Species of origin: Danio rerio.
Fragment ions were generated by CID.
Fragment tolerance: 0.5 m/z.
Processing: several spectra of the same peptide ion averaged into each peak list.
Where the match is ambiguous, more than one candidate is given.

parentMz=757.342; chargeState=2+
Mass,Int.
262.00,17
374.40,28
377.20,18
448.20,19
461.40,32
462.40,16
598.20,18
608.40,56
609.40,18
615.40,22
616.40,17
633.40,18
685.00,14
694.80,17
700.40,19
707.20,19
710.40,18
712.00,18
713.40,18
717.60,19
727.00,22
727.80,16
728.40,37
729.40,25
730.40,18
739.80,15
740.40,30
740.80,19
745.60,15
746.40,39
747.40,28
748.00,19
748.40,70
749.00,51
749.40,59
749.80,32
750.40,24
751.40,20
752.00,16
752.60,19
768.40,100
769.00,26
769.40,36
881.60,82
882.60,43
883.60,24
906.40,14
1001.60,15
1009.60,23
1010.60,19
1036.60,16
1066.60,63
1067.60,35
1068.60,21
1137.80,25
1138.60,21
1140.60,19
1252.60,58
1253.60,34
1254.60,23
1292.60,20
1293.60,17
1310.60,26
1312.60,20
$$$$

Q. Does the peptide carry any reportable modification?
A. Reportable modification: yes; carbamidomethylation on C2 and carbamidomethylation on C8.

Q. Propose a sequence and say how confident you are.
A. TC[+57.0215]DAGQLC[+57.0215]FSGLGK - 0.99

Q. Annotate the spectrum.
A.
374.40,y4
377.20,b3
448.20,b4
461.40,y5
608.40,y6
609.40,y6 iso1
633.40,b6
728.40,b7-H2O
746.40,b7
748.40,precursor-H2O++
768.40,y7
881.60,y8
882.60,y8 iso1
906.40,b8
1009.60,y9
1066.60,y10
1067.60,y10 iso1
1140.60,b10
1252.60,y12
1253.60,y12 iso1
1292.60,b12-H2O
1310.60,b12

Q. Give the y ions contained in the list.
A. y4, y5, y6, y7, y8, y9, y10 and y12.